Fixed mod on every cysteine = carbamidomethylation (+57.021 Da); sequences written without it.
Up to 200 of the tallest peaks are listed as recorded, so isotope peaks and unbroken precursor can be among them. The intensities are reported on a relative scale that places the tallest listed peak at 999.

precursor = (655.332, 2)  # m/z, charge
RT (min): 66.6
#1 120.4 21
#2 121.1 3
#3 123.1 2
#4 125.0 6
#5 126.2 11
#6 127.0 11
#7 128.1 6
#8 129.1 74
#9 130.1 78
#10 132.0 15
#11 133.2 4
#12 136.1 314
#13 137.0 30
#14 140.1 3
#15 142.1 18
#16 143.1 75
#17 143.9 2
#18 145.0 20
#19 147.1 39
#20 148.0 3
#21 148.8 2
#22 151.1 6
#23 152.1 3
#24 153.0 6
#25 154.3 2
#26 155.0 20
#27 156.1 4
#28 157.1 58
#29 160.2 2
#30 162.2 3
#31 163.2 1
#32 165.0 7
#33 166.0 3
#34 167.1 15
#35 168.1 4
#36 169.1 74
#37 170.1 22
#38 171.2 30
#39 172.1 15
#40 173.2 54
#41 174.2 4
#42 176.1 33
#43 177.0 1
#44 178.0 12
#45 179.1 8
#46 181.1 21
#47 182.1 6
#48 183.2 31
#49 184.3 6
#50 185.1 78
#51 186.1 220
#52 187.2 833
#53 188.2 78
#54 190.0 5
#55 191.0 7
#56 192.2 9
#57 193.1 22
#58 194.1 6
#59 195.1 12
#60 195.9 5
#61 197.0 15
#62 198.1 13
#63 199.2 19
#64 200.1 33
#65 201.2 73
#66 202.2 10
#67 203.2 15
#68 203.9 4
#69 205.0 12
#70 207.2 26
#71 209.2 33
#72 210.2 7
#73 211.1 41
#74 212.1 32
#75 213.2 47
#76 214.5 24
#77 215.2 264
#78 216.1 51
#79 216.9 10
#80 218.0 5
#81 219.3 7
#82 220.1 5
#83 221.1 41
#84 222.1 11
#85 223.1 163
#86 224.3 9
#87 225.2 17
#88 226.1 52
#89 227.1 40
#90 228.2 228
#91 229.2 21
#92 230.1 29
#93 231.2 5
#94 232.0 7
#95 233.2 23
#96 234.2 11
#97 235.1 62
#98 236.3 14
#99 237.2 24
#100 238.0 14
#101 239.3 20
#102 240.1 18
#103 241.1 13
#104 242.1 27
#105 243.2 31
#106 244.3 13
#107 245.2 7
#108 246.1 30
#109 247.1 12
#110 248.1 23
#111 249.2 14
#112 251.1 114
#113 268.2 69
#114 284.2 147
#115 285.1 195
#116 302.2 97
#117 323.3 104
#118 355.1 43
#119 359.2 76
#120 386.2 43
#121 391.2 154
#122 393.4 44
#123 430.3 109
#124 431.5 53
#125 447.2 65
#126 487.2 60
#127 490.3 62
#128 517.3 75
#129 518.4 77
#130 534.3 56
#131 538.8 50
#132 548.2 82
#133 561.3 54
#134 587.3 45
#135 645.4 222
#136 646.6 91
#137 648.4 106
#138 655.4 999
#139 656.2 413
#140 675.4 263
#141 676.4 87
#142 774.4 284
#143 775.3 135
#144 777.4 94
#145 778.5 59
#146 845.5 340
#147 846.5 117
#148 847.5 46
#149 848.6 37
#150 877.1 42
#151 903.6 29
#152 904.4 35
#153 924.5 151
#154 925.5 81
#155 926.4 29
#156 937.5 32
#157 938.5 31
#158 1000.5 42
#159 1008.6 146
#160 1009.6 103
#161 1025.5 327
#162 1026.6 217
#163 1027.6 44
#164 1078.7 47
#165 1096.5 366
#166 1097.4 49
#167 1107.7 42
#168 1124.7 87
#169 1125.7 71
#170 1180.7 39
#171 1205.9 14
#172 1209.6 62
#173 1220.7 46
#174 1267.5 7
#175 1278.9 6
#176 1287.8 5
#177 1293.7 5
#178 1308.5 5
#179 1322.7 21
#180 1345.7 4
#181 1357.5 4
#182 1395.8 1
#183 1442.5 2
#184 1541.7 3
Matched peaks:
y3 359.2
y4 430.3
y5 517.3
y6 648.4
y7 777.4
y8 924.5
y9 1025.5
y10 1124.7
b2 186.1
b3 285.1
b4 386.2
y1-H2O 157.1
y9-NH3 1008.6
b2-NH3 169.1
b3-NH3 268.2
b6-NH3 645.4
y7 13C 778.5
y8 13C 925.5
y9-NH3 13C 1009.6
y9 13C 1026.6
y10 13C 1125.7
Ranking:
- NAVTFEMSAALR - almost certain, 99%
Monoisotopic mass: 1308.6496 Da
Share of listed intensity explained: 22%
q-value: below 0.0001
Source protein: Enoyl-CoA hydratase (MSMEG_4709, A0R1D1)
Location: 25-36
Observed mass: 1308.649 Da

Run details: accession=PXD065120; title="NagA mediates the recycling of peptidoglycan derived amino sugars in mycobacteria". The specimen is from Mycolicibacterium smegmatis. Recorded for this sample: material: whole cells; medium: Middlebrook 7H9; time: mid-exponential phase (OD600 0.8); genotype: wild type. Protein cleavage by trypsin. Data acquired on Orbitrap Fusion. Low-resolution MS/MS; allow 0.5 m/z on fragment masses.